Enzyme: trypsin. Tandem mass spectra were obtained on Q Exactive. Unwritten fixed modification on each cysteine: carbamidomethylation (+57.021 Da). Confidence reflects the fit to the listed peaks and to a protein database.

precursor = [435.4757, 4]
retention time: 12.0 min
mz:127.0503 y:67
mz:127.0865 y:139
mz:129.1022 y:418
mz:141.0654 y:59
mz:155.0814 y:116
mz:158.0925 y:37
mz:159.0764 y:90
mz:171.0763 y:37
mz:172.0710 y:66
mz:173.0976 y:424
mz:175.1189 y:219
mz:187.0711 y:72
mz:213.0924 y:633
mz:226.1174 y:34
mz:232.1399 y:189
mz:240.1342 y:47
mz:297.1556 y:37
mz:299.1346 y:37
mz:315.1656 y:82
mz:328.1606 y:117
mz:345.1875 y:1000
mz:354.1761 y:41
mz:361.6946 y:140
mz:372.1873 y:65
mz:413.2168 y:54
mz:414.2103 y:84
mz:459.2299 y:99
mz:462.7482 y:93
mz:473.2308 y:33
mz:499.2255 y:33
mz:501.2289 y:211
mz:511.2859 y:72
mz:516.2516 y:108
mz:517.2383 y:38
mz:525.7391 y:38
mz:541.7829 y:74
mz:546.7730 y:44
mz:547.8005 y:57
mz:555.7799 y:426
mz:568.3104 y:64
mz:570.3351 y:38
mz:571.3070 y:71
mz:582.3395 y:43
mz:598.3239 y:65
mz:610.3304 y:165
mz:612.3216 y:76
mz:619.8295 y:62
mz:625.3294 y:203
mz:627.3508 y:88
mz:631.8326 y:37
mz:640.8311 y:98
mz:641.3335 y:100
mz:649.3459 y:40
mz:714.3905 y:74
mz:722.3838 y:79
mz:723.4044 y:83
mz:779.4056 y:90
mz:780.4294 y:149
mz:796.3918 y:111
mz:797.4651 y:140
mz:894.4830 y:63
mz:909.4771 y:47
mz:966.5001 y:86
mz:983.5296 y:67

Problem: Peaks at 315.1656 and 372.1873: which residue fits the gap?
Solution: The observed gap, 57.0217, agrees with the residue mass of glycine (G), 57.0215.

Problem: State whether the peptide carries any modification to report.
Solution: Yes, the peptide carries oxidation on P15.

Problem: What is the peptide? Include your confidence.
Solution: GEKGEPGLRGEIGNP(+15.99)GR
Est. probability: 0.90
Other possibilities: none

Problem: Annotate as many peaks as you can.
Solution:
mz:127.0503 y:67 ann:?
mz:127.0865 y:139 ann:internal-PG-CO
mz:129.1022 y:418 ann:?
mz:141.0654 y:59 ann:?
mz:155.0814 y:116 ann:internal-PG
mz:158.0925 y:37 ann:y1-NH3
mz:159.0764 y:90 ann:a2
mz:171.0763 y:37 ann:internal-P(+15.99)G
mz:172.0710 y:66 ann:internal-GN
mz:173.0976 y:424 ann:y3++
mz:175.1189 y:219 ann:y1
mz:187.0711 y:72 ann:b2
mz:213.0924 y:633 ann:?
mz:226.1174 y:34 ann:?
mz:232.1399 y:189 ann:y2
mz:240.1342 y:47 ann:?
mz:297.1556 y:37 ann:b3-H2O
mz:299.1346 y:37 ann:?
mz:315.1656 y:82 ann:b3
mz:328.1606 y:117 ann:?
mz:345.1875 y:1000 ann:y3
mz:354.1761 y:41 ann:b4-H2O
mz:361.6946 y:140 ann:?
mz:372.1873 y:65 ann:b4
mz:413.2168 y:54 ann:?
mz:414.2103 y:84 ann:?
mz:459.2299 y:99 ann:y4
mz:462.7482 y:93 ann:b9++
mz:473.2308 y:33 ann:?
mz:499.2255 y:33 ann:y5-NH3
mz:501.2289 y:211 ann:b5
mz:511.2859 y:72 ann:?
mz:516.2516 y:108 ann:y5
mz:517.2383 y:38 ann:?
mz:525.7391 y:38 ann:?
mz:541.7829 y:74 ann:?
mz:546.7730 y:44 ann:b11-H2O++
mz:547.8005 y:57 ann:?
mz:555.7799 y:426 ann:b11++
mz:568.3104 y:64 ann:?
mz:570.3351 y:38 ann:?
mz:571.3070 y:71 ann:y11++
mz:582.3395 y:43 ann:?
mz:598.3239 y:65 ann:?
mz:610.3304 y:165 ann:internal-PGLRGE
mz:612.3216 y:76 ann:b12++
mz:619.8295 y:62 ann:y12++
mz:625.3294 y:203 ann:?
mz:627.3508 y:88 ann:?
mz:631.8326 y:37 ann:b13-H2O++
mz:640.8311 y:98 ann:b13++
mz:641.3335 y:100 ann:b13++ isotope
mz:649.3459 y:40 ann:?
mz:714.3905 y:74 ann:?
mz:722.3838 y:79 ann:?
mz:723.4044 y:83 ann:?
mz:779.4056 y:90 ann:?
mz:780.4294 y:149 ann:?
mz:796.3918 y:111 ann:?
mz:797.4651 y:140 ann:?
mz:894.4830 y:63 ann:?
mz:909.4771 y:47 ann:?
mz:966.5001 y:86 ann:?
mz:983.5296 y:67 ann:?

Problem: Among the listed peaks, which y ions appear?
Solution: y1, y2, y3, y4, y5, y11 and y12.

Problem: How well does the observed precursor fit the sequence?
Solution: The deviation from the calculated m/z of 435.4762 is -1.2 ppm.

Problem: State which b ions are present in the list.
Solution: b2, b3, b4, b5, b9, b11, b12 and b13.